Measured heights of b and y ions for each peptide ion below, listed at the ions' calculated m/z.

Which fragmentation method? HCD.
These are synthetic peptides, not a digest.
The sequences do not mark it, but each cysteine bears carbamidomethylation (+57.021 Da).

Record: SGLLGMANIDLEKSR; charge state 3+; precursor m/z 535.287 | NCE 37
	145.061=9 (b2)
	175.119=10 (y1)
	258.145=55 (b3)
	260.148=1 (y4²⁺)
	262.151=11 (y2)
	316.690=2 (y5²⁺)
	371.229=3 (b4)
	374.203=5 (y6²⁺)
	390.246=19 (y3)
	428.250=3 (b5)
	430.745=9 (y7²⁺)
	487.767=12 (y8²⁺)
	519.289=19 (y4)
	523.285=25 (y9²⁺)
	588.806=7 (y10²⁺)
	617.316=26 (y11²⁺)
	632.373=41 (y5)
	673.858=8 (y12²⁺)
	747.400=100 (y6)
	860.484=36 (y7)
	974.527=38 (y8)
	1045.564=33 (y9)
	1176.604=3 (y10)
	1233.626=5 (y11)

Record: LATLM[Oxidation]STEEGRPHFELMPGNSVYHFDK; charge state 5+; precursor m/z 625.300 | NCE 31
	147.113=29 (y1)
	185.128=91 (b2)
	262.140=9 (y2)
	273.637=6 (y4²⁺)
	286.176=23 (b3)
	355.169=11 (y5²⁺)
	388.521=10 (y10³⁺)
	404.703=5 (y6²⁺)
	409.208=29 (y3)
	448.219=16 (y7²⁺)
	505.241=8 (y8²⁺)
	533.751=4 (y9²⁺)
	546.267=30 (y4)
	561.933=4 (y14³⁺)
	582.278=100 (y10²⁺)
	610.301=10 (b16³⁺)
	647.798=8 (y11²⁺)
	709.330=65 (y5)
	720.351=3 (b13²⁺)
	808.399=24 (y6)
	830.722=4 (y21³⁺)
	858.406=10 (b15²⁺)
	859.732=8 (y22³⁺)
	859.742=8 (b23³⁺)
	895.431=21 (y7)
	908.744=17 (y23³⁺)
	914.949=7 (b16²⁺)
	1009.474=13 (y8)
	1066.495=13 (y9)
	1163.548=43 (y10)

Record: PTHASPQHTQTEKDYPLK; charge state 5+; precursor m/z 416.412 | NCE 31
	147.113=79 (y1)
	168.587=22 (b3²⁺)
	179.128=12 (y3²⁺)
	199.108=10 (b2)
	204.106=19 (b4²⁺)
	247.622=60 (b5²⁺)
	260.197=34 (y2)
	286.140=10 (b8³⁺)
	336.167=50 (b3)
	357.250=100 (y3)
	407.204=23 (b4)
	428.707=7 (b8²⁺)
	479.230=11 (b9²⁺)
	494.236=24 (b5)
	497.266=11 (y8²⁺)
	520.246=10 (b14³⁺)
	520.313=32 (y4)
	528.939=23 (y13³⁺)
	543.260=17 (b10²⁺)
	557.949=10 (y14³⁺)
	574.601=8 (b15³⁺)
	611.819=14 (y10²⁺)
	635.340=23 (y5)
	658.305=10 (b12²⁺)
	680.349=16 (y11²⁺)
	719.347=16 (b7)
	763.435=7 (y6)
	993.525=10 (y8)

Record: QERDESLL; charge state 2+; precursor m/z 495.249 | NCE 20
	132.102=93 (y1)
	245.186=29 (y2)
	258.108=4 (b2)
	329.643=2 (b5²⁺)
	332.218=4 (y3)
	373.159=27 (b6²⁺)
	414.210=2 (b3)
	429.701=92 (b7²⁺)
	461.261=1 (y4)
	529.237=2 (b4)
	576.288=1 (y5)
	658.279=10 (b5)
	732.389=7 (y6)
	745.311=80 (b6)
	858.395=100 (b7)
	861.431=2 (y7)

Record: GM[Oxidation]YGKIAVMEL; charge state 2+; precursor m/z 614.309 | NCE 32
	132.102=50 (y1)
	205.064=46 (b2)
	261.145=21 (y2)
	368.127=12 (b3)
	392.185=23 (y3)
	425.149=9 (b4)
	553.244=10 (b5)
	666.328=18 (b6)
	737.365=49 (b7)
	836.433=100 (b8)
	860.491=14 (y8)
	967.474=61 (b9)
	1023.554=28 (y9)

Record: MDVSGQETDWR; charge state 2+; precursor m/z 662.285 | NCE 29
	175.119=8 (y1)
	247.075=80 (b2)
	346.143=20 (b3)
	361.198=54 (y2)
	433.175=7 (b4)
	476.225=6 (y3)
	489.717=3 (y8²⁺)
	490.197=1 (b5)
	539.252=4 (y9²⁺)
	577.273=14 (y4)
	618.255=3 (b6)
	706.315=22 (y5)
	747.298=1 (b7)
	834.374=12 (y6)
	891.396=59 (y7)
	978.428=100 (y8)
	1077.496=21 (y9)
	1192.523=17 (y10)